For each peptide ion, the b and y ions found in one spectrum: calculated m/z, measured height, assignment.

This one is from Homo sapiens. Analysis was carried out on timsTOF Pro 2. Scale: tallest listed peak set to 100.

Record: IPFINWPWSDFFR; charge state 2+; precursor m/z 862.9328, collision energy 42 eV
358.213(58) = b3
469.256(85) = y3
471.297(52) = b4
584.283(66) = y4
585.340(58) = b5
671.315(54) = y5
771.419(17) = b6
857.394(39) = y6
868.472(38) = b7
954.447(100) = y7
1140.526(52) = y8
1141.583(34) = b9
1254.569(42) = y9
1256.610(28) = b10
1367.653(41) = y10
1514.722(50) = y11

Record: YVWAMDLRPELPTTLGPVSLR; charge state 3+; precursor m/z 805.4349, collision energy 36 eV
263.139(63) = b2
314.692(60) = y6^2
375.235(59) = y3
449.218(57) = b3
472.282(91) = y9^2
474.303(43) = y4
518.258(57) = b8^2
520.255(91) = b4
520.809(88) = y10^2
571.356(21) = y5
577.351(76) = y11^2
628.378(51) = y6
651.296(42) = b5
687.847(68) = b11^2
690.398(100) = y13^2
741.462(49) = y7
766.323(23) = b6
768.449(51) = y14^2
824.991(82) = y15^2
837.421(58) = b14^2
842.509(36) = y8
879.407(40) = b7
882.504(12) = y16^2
943.557(14) = y9
948.025(77) = y17^2
971.001(51) = b17^2
983.543(76) = y18^2
1035.508(55) = b8
1040.610(31) = y10
1076.583(97) = y19^2
1126.117(62) = y20^2
1132.561(41) = b9
1261.603(13) = b10
1374.688(38) = b11

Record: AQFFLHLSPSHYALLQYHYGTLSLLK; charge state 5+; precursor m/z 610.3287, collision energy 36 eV
260.197(100) = y2
460.313(44) = y4
573.397(36) = y5
633.325(55) = b11^2
674.445(20) = y6
731.466(53) = y7
810.461(62) = y14^2
894.529(37) = y8
927.489(73) = b16^2
960.523(35) = y16^2
1031.588(53) = y9
1041.552(55) = b9
1128.584(31) = b10
1194.652(36) = y10
1322.710(23) = y11

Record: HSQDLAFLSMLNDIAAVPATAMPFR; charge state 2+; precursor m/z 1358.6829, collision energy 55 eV
468.184(42) = b4
621.318(45) = y5
793.403(36) = y7
799.373(22) = b7
890.455(100) = y8
912.457(34) = b8
989.524(26) = y9
999.489(5) = b9
1060.561(49) = y10
1130.530(37) = b10
1131.598(38) = y11
1243.614(37) = b11
1244.682(12) = y12
1359.709(79) = y13
1473.752(26) = y14

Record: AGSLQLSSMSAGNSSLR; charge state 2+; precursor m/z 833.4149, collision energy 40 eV
570.325(75) = b6
633.331(100) = y6
791.401(93) = y8
875.429(88) = b9
1009.473(45) = y10
1096.505(34) = y11
1209.589(20) = y12
1337.648(27) = y13

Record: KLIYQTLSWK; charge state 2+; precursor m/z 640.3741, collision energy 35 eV
242.186(100) = b2
355.270(49) = b3
533.308(53) = y4
634.356(65) = y5
762.414(40) = y6
925.478(38) = y7
947.556(31) = b8
1038.562(62) = y8
1151.646(34) = y9

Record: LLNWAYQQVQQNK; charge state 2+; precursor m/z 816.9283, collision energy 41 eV
261.156(56) = y2
341.218(28) = b3
389.214(51) = y3
517.273(100) = y4
527.298(42) = b4
598.335(60) = b5
616.341(20) = y5
744.400(33) = y6
761.398(34) = b6
872.458(45) = y7
889.457(23) = b7
1017.515(27) = b8
1035.522(94) = y8
1106.559(86) = y9
1116.584(27) = b9
1244.642(44) = b10
1292.638(36) = y10
1406.681(12) = y11
1486.744(43) = b12

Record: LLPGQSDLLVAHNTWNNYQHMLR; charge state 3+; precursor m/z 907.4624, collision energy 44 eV
227.175(63) = b2
419.243(51) = y3
538.259(40) = y8^2
556.302(23) = y4
679.875(6) = b13^2
684.361(37) = y5
711.367(39) = b7
807.373(42) = y12^2
842.892(58) = y13^2
847.424(27) = y6
892.426(65) = y14^2
948.968(61) = y15^2
961.467(48) = y7
1005.510(48) = y16^2
1036.604(43) = b10
1063.023(100) = y17^2
1106.539(92) = y18^2
1107.641(25) = b11
1170.569(46) = y19^2
1199.079(36) = y20^2
1247.606(37) = y21^2
1362.637(31) = y10

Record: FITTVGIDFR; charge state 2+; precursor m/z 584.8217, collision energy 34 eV
322.187(78) = y2
362.207(19) = b3
437.214(20) = y3
550.298(18) = y4
607.320(57) = y5
706.388(35) = y6
807.436(38) = y7
908.484(100) = y8

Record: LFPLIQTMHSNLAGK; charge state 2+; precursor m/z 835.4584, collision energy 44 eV
204.134(77) = y2
261.160(71) = b2
275.171(77) = y3
358.213(74) = b3
388.255(78) = y4
471.297(62) = b4
502.298(68) = y5
584.381(46) = b5
589.330(38) = y6
712.439(38) = b6
726.389(61) = y7
857.430(100) = y8
958.477(17) = y9
1081.586(41) = b9
1086.536(39) = y10
1168.618(53) = b10
1199.620(32) = y11
1312.704(42) = y12
1409.757(14) = y13

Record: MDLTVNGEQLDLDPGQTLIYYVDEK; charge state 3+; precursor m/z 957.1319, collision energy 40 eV
276.155(31) = y2
360.159(36) = b3
391.182(37) = y3
461.206(28) = b4
490.251(20) = y4
560.275(52) = b5
572.300(31) = y9^2
653.314(100) = y5
674.318(21) = b6
713.367(85) = y12^2
731.339(49) = b7
770.880(31) = y13^2
816.377(58) = y6
860.382(22) = b8
929.461(38) = y7
941.478(47) = y16^2
988.440(24) = b9
1005.507(40) = y17^2
1042.546(3) = y8
1070.028(28) = y18^2
1098.539(26) = y19^2
1101.525(26) = b10
1143.593(25) = y9
1155.560(32) = y20^2
1216.551(18) = b11
1255.619(3) = y22^2
1271.652(27) = y10
1329.635(18) = b12
1369.674(20) = y24^2
1425.726(31) = y12
1444.662(39) = b13
1540.753(18) = y13
1541.715(3) = b14

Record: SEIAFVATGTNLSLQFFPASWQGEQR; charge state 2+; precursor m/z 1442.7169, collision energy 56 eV
489.242(87) = y4
548.271(79) = b5
617.300(44) = y5
647.340(70) = b6
718.377(62) = b7
803.379(60) = y6
819.425(91) = b8
890.411(79) = y7
961.449(59) = y8
977.494(67) = b10
1058.501(100) = y9
1091.537(33) = b11
1204.621(70) = b12
1205.570(74) = y10
1480.697(28) = y12
1532.796(57) = b15

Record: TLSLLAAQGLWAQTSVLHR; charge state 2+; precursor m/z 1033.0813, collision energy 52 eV
302.171(40) = b3
415.255(100) = b4
425.262(34) = y3
524.330(32) = y4
528.339(42) = b5
599.376(53) = b6
611.362(33) = y5
670.413(60) = b7
712.410(30) = y6
798.472(41) = b8
840.469(5) = y7
855.493(28) = b9
911.506(50) = y8
968.578(26) = b10
1097.585(32) = y9
1210.669(27) = y10
1267.691(40) = y11
1395.749(72) = y12
1466.786(35) = y13
1537.823(49) = y14